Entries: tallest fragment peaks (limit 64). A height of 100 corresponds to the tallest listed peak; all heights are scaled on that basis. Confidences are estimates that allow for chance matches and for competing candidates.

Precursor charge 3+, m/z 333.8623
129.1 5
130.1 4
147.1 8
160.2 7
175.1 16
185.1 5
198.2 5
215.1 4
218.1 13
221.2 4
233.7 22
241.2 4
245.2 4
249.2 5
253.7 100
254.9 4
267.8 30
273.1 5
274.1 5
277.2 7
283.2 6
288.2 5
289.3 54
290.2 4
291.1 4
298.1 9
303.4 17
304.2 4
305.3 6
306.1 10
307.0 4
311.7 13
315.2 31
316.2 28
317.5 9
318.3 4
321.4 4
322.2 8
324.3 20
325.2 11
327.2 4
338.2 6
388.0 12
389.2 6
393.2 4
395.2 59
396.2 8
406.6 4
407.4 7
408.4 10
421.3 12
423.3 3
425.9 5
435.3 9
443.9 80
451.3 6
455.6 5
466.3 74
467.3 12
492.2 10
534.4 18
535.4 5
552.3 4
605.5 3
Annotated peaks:
175.1  y1+
338.2  y2+
395.2  y3+
466.3  y4+
233.7  y4++
283.2  y5++
408.4  y7++
443.9  y8++
185.1  b2+
322.2  b3+
435.3  b4+
218.1  b4++
534.4  b5+
267.8  b5++
605.5  b6+
303.4  b6++
396.2  y3+ iso1
467.3  y4+ iso1
535.4  b5+ iso1
Call: LAHLVAGYR
Confidence in the match: secure
Modifications: none
Calculated mass: 998.5661 Da
Intensity explained: 46%
Cleavages seen: 8 of 8
Measured neutral mass: 998.565 Da

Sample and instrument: Enzyme used for proteolysis: trypsin. Instrument used: LTQ Orbitrap Velos. Fragmentation used: CID. Low-resolution MS/MS; allow 0.5 m/z on fragment masses.